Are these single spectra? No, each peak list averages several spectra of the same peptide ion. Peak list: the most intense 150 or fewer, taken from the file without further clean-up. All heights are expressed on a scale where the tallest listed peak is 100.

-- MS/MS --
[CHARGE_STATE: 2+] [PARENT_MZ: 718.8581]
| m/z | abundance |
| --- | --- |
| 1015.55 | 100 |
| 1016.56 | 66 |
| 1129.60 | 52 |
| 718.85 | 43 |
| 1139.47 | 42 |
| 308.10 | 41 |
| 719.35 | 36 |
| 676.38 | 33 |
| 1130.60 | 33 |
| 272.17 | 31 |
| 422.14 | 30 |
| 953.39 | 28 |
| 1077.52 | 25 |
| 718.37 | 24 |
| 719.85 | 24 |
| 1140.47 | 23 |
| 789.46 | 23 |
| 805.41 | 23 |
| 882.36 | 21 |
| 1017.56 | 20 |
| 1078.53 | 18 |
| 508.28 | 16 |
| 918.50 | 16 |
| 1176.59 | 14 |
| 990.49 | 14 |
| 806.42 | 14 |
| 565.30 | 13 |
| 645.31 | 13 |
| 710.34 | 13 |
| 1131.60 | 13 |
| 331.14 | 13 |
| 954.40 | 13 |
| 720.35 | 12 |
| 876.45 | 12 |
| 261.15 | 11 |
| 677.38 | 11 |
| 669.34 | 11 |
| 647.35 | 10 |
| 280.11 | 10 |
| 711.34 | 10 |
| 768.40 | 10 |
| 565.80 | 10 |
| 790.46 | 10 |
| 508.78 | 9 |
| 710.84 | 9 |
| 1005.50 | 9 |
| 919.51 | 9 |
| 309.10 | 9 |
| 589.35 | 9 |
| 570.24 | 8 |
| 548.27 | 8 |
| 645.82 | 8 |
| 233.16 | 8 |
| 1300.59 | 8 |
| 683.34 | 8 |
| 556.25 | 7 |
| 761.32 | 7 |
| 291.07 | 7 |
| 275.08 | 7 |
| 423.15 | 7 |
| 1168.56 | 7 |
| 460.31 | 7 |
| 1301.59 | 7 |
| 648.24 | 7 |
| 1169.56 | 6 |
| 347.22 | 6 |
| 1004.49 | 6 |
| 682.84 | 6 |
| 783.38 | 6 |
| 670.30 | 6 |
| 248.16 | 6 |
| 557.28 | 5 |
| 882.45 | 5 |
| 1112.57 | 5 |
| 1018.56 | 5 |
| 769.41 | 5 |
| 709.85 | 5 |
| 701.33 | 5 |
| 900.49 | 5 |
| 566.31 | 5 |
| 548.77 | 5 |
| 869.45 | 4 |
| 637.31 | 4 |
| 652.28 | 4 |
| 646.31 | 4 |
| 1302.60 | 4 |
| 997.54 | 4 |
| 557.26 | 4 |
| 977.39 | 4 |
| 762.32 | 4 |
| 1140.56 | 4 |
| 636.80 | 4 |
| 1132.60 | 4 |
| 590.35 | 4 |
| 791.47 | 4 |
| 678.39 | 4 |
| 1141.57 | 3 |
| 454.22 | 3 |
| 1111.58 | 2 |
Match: FC(+57.02)NPELSEIVTK (99%)
Modified residues: carbamidomethylation on C2
Monoisotopic mass: 1435.7017 Da
Explained intensity: 63%
Fragment ions: 248.16 [y2] | 275.08 [internal C(+57.02)N] | 280.11 [a2] | 308.10 [b2] | 309.10 [b2 iso1] | 347.22 [y3] | 422.14 [b3] | 423.15 [b3 iso1] | 454.22 [internal NPEL] | 460.31 [y4] | 508.28 [y9++] | 508.78 [y9++ iso1] | 556.25 [internal PELSE] | 557.26 [internal PELSE iso1] | 565.30 [y10++] | 565.80 [y10++ iso1] | 566.31 [y10++ iso2] | 589.35 [y5] | 590.35 [y5 iso1] | 636.80 [y11-NH3++] | 637.31 [y11-NH3++ iso1] | 645.31 [y11++] | 645.82 [y11++ iso1] | 646.31 [y11++ iso2] | 648.24 [b5] | 669.34 [internal PELSEI] | 676.38 [y6] | 677.38 [y6 iso1] | 678.39 [y6 iso2] | 709.85 [precursor-H2O++] | 710.34 [precursor-NH3++] | 710.84 [precursor-NH3++ iso1] | 711.34 [precursor-NH3++ iso2] | 718.85 [precursor++] | 719.35 [precursor++ iso1] | 719.85 [precursor++ iso2] | 720.35 [precursor++ iso3] | 761.32 [b6] | 762.32 [b6 iso1] | 789.46 [y7] | 790.46 [y7 iso1] | 791.47 [y7 iso2] | 900.49 [y8-H2O] | 918.50 [y8] | 919.51 [y8 iso1] | 977.39 [b8] | 997.54 [y9-H2O] | 1015.55 [y9] | 1016.56 [y9 iso1] | 1017.56 [y9 iso2] | 1018.56 [y9 iso3] | 1111.58 [y10-H2O] | 1112.57 [y10-NH3] | 1129.60 [y10] | 1130.60 [y10 iso1] | 1131.60 [y10 iso2] | 1132.60 [y10 iso3]

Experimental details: The sample was taken from Zea mays. Fragmentation mode: CID.